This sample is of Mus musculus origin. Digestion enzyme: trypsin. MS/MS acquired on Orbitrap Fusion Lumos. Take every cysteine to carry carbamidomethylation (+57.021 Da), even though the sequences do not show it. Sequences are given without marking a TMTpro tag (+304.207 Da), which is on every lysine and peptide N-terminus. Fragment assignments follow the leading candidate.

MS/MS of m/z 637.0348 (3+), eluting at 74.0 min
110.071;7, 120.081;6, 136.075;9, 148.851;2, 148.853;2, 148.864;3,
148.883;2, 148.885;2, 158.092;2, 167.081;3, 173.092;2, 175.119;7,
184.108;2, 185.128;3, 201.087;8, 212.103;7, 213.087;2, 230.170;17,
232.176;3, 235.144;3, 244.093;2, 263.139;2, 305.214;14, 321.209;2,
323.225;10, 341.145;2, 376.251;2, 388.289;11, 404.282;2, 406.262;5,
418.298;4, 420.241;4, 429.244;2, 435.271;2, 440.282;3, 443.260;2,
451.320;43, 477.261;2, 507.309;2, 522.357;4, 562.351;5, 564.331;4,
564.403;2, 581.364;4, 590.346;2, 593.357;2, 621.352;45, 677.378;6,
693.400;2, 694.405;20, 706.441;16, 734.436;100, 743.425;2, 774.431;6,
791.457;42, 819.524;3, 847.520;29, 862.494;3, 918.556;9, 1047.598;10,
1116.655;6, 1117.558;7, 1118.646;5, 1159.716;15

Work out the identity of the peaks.
* 451.320 = y1 +K
* 694.405 = y3 +NE
* 791.457 = y4 +P
* 862.494 = y5 +A
* 406.262 = b1 +T
* 507.309 = b2 +T
* 564.331 = b3 +G
* 621.352 = b4 +G
* 734.436 = b5 +L
* 847.520 = b6 +L
* 918.556 = b7 +A
* 1047.598 = b8 +E
* 1118.646 = b9 +A
* 562.351 = y2-H2O
* 677.378 = y3-NH3
* 774.431 = y4-NH3
* 593.357 = a4
* 706.441 = a5
* 819.524 = a6
* 173.092 = AE-CO internal
* 184.108 = PN-CO internal
* 185.128 = LA internal
* 201.087 = AE internal
* 212.103 = PN internal
* 244.093 = NE internal
* 341.145 = PNE internal
* 305.214 = intact tag

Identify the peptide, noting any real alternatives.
{"TTGGLLAEAPNEK": 0.99}

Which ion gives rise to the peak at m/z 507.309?
The peak at m/z 507.309 belongs to b2, i.e. the first 2 residues (TT), charge 1+.

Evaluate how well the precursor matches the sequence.
A theoretical m/z of 637.0344 puts the error at +0.6 ppm.

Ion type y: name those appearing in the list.
y1, y3, y4 and y5.